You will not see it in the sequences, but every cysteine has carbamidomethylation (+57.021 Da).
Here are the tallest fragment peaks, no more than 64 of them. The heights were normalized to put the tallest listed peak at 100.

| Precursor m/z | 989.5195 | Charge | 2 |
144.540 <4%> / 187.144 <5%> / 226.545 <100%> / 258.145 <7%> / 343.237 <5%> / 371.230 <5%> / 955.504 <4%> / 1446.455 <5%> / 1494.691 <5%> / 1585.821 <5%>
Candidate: LGSILGFCTVEQGVAVAEK
P(correct): 0.60
Runners-up: anything else (0.40)
Annotated peaks: b3 = 258.145; b4 = 371.230

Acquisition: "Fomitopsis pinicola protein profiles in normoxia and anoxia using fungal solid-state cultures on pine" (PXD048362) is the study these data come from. The origin of the sample is Fomitopsis pinicola. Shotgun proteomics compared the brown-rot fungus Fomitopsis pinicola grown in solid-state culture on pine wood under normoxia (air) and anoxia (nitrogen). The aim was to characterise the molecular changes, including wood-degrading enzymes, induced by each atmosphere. The peptides result from digestion with trypsin. Spectra were acquired on Orbitrap Exploris 480.